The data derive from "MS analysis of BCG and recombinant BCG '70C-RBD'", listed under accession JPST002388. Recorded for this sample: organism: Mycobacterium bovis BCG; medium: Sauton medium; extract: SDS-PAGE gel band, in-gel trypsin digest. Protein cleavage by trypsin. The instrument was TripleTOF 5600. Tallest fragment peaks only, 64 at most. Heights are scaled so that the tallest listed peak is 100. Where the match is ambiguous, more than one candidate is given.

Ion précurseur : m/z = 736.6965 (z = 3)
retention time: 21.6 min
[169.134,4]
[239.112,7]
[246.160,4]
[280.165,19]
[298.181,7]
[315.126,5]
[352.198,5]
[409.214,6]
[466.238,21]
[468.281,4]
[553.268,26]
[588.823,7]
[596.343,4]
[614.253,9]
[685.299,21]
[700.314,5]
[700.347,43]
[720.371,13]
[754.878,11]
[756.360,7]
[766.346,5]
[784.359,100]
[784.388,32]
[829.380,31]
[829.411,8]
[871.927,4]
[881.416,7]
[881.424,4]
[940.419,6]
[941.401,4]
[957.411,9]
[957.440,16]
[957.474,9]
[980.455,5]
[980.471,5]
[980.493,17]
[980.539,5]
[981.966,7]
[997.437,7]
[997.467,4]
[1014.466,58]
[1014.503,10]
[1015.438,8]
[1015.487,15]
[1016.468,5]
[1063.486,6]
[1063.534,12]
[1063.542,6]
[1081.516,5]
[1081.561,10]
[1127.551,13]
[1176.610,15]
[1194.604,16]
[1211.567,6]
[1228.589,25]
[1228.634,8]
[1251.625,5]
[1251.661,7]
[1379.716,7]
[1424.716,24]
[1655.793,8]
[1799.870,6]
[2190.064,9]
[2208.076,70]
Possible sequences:
1. THLM(+15.99)DAVPVTLGQEFSGYAR: 0.99
Mods: oxidation on M4; Cleavages seen: 16 of 19; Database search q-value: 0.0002
Peak assignments: 784.359 -> b7+, 2208.076 -> prec+, 1014.466 -> y9+, 700.347 -> y6+, 829.380 -> y7+, 553.268 -> y5+, 1228.589 -> y11+, 1424.716 -> y13+, 685.299 -> b6+, 466.238 -> y4+, 980.493 -> b9+, 957.440 -> y8+, 1194.604 -> b11+, 1176.610 -> b11-H2O+, 1127.551 -> y10+, 1063.534 -> b10-H2O+, 754.878 -> b14++, 614.253 -> b5+, 1655.793 -> b15+, 1379.716 -> b13+, 997.437 -> y9-NH3+, 881.416 -> b8+, 239.112 -> b2+, 981.966 -> b18++, 409.214 -> y3+, 1799.870 -> b17+, 940.419 -> y8-NH3+, 1211.567 -> y11-NH3+, 1251.625 -> b12+, 352.198 -> b3+, 1081.516 -> b10+, 766.346 -> b7-H2O+, 246.160 -> y2+, 468.281 -> PVTLG internal, 871.927 -> b16++